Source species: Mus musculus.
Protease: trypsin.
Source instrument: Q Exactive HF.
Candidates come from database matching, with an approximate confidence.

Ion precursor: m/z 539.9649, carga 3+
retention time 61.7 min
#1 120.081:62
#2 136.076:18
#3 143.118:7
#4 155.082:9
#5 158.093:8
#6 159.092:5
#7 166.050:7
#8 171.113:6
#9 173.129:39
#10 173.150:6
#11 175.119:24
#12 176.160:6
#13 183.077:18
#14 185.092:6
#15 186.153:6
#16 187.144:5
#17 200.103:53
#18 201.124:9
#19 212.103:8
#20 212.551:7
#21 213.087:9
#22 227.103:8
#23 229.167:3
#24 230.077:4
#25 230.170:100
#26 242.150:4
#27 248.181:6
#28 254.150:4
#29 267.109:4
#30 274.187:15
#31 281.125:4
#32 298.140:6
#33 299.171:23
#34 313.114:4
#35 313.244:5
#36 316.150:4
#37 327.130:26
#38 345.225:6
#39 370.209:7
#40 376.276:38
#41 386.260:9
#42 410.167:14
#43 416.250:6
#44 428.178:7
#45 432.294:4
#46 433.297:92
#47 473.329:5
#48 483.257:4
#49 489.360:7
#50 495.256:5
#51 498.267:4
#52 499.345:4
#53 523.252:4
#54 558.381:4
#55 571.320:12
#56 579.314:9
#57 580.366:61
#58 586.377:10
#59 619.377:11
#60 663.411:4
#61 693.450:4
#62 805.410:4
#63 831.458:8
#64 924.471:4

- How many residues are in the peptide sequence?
  Residues: 14.

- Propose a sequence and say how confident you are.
  AQVAQPGGDTIFGK[TMT6plex], confident

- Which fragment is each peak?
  {"imm(F)": 120.081, "int(VA-CO)": 143.118, "int(PG)": 155.082, "int(VA)": 171.113, "b2-NH3": 183.077, "b2": 200.103, "int(PGG)": 212.103, "int(GGD)": 230.077, "cleaved tag": 230.170, "b3": 299.171, "int(PGGD)": 327.130, "b4": 370.209, "y1": 376.276, "int(PGGDT)": 428.178, "y2": 433.297, "b5": 498.267, "y3": 580.366, "y4": 693.450}

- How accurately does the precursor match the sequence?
  Error in ppm: +0.2 (calculated m/z 539.9648).

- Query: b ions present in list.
  b2, b3, b4 and b5.

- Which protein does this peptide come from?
  Adenosine 5'-monophosphoramidase HINT1 (Hint1, P70349), residues 8 to 21.

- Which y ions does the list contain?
  y1, y2, y3 and y4.